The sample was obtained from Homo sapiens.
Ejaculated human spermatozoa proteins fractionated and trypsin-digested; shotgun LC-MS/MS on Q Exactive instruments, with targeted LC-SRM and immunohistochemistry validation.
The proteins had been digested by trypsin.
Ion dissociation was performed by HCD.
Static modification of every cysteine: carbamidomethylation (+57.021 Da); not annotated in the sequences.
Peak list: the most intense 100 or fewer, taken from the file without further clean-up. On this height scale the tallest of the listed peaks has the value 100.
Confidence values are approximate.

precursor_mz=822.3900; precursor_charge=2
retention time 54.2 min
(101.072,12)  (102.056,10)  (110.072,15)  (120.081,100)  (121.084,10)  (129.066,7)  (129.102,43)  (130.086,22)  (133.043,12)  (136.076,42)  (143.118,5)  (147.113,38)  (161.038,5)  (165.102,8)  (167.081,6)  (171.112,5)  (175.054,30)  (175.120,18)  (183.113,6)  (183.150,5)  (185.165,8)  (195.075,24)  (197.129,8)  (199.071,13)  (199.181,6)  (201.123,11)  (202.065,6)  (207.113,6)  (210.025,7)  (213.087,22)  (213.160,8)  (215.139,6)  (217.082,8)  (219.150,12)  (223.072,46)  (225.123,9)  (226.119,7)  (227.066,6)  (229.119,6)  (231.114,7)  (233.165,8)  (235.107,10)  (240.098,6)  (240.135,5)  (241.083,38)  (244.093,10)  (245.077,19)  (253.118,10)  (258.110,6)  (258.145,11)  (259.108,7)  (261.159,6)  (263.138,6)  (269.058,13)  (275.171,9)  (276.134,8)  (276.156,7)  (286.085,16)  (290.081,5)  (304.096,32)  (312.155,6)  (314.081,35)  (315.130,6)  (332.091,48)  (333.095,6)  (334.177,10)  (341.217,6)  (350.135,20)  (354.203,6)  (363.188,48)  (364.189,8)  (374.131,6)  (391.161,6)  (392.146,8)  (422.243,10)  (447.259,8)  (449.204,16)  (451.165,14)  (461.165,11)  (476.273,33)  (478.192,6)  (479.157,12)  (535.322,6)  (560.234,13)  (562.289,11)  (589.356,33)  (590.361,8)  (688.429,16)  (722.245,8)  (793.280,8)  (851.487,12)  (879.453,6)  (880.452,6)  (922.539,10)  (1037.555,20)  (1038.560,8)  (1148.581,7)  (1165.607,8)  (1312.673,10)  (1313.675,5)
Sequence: [Acetyl]-CEFQDAYVLLSEK (fairly confident, 90%)
Modified residues: acetylation on the N-terminus | Chemical formula: C73H110N16O25S | Calculated monoisotopic mass: 1642.7549 Da | Error: +6.4 ppm | Share of listed intensity explained: 65% | Backbone bonds with an ion: 11 of 12 | From protein: 60 kDa heat shock protein, mitochondrial (HSPD1, P10809) | Location: 237-249 | Taxon: Homo sapiens
Peak annotations:
  101.072 Q immonium
  102.056 E immonium
  120.081 F immonium
  121.084 F immonium 13C
  129.102 y1-H2O
  130.086 y1-NH3
  133.043 C(cam) immonium
  136.076 Y immonium
  147.113 y1
  175.054 a1
  183.113 int(LS-H2O)
  185.165 int(VL-CO)
  199.071 int(SE-H2O)
  201.123 int(LS)
  207.113 int(AY-CO)
  213.160 int(VL)
  217.082 int(SE)
  235.107 int(AY)
  244.093 int(QD)
  258.145 y2-H2O
  263.138 int(YV)
  276.134 int(FQ)
  276.156 y2
  304.096 a2
  314.081 b2-H2O
  315.130 int(QDA)
  332.091 b2
  333.095 b2 13C
  334.177 int(AYV)
  350.135 int(DAY)
  363.188 y3
  364.189 y3 13C
  391.161 int(FQD)
  447.259 int(AYVL)
  449.204 int(DAYV)
  451.165 a3
  476.273 y4
  478.192 int(QDAY)
  479.157 b3
  589.356 y5
  590.361 y5 13C
  688.429 y6
  722.245 b5
  793.280 b6
  851.487 y7
  922.539 y8
  1037.555 y9
  1038.560 y9 13C
  1148.581 y10-NH3
  1165.607 y10
  1312.673 y11
  1313.675 y11 13C